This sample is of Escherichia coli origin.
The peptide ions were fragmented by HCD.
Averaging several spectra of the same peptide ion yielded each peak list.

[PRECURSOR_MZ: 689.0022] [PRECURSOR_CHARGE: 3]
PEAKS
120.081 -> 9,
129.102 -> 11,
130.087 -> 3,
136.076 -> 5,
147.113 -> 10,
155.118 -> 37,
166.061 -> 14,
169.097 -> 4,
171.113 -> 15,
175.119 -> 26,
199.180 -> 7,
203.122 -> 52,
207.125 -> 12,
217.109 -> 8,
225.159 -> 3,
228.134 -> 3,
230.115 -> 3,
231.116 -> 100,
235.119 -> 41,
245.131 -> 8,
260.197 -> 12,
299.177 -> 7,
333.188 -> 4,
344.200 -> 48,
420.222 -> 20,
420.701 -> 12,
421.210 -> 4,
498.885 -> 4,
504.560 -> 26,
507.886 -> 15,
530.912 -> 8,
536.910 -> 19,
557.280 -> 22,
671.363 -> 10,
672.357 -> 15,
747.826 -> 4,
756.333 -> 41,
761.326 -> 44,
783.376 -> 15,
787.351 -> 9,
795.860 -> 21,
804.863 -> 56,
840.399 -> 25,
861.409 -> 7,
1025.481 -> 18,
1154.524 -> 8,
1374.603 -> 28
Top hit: VMLLPHGYEGQGPEHSSAR, very strong, 99%
Modifications: none
Chemical formula: C89H137N27O28S
Calculated mass: 2063.9847 Da
Intensity explained: 66%
Backbone bonds with an ion: 13 of 18
Species: Escherichia coli
Peak labels: 136.076 = immonium Y; 175.119 = y1; 203.122 = a2; 207.125 = internal PH-CO; 231.116 = b2; 235.119 = internal PH; 245.131 = internal ML; 333.188 = y3; 344.200 = b3; 420.222 = y4; 420.701 = y8²⁺; 421.210 = y8²⁺ iso1; 557.280 = y5; 747.826 = y14-NH3²⁺; 756.333 = y14²⁺; 783.376 = y7; 795.860 = y15-H2O²⁺; 804.863 = y15²⁺; 840.399 = y8; 861.409 = y16²⁺; 1025.481 = y10; 1154.524 = y11; 1374.603 = y13